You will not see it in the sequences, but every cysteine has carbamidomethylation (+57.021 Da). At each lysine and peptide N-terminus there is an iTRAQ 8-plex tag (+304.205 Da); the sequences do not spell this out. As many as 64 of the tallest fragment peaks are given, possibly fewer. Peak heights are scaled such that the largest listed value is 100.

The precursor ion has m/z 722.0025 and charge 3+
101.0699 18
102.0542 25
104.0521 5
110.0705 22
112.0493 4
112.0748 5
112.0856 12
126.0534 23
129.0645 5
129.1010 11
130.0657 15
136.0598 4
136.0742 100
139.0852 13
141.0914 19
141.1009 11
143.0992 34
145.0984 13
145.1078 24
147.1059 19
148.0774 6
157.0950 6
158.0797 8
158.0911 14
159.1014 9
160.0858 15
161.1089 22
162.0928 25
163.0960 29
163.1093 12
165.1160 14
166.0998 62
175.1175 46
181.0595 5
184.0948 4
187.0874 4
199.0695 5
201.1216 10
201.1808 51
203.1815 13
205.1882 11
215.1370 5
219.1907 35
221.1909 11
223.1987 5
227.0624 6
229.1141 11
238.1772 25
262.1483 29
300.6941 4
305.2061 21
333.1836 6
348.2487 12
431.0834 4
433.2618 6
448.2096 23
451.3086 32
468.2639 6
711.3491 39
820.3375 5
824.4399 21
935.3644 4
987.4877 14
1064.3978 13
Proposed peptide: YQDLYIEDEQDGESR (99%)
Mods: only the fixed ones
Precursor mass error: -2.5 ppm
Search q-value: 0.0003
Source protein: Rasputin (rin, Q9NH72)
Position in protein: 129-143
Organism: Drosophila melanogaster
Measured neutral mass: 2162.986 Da
Fragment annotation:
* 136.0742 = immonium Y
* 175.1175 = y1
* 711.3491 = b3
* 262.1483 = y2
* 102.0542 = immonium E
* 448.2096 = y4
* 824.4399 = b4
* 101.0699 = immonium Q
* 158.0911 = y1-NH3
* 987.4877 = b5
* 1064.3978 = y9
* 112.0856 = immonium R-NH3
* 468.2639 = b1
* 820.3375 = y7
* 935.3644 = y8

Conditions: This sample is of Drosophila melanogaster origin. The study asks how Wolbachia (wMel) infection changes the phosphoproteome of the male reproductive system of Drosophila melanogaster, in relation to spermatogenesis. Male reproductive systems from Wolbachia-infected flies and uninfected (Wolbachia-free) flies were compared in three biological replicates each using iTRAQ labelling and phosphopeptide enrichment. The enzyme used for digestion was trypsin. Instrument: Q Exactive HF, HCD.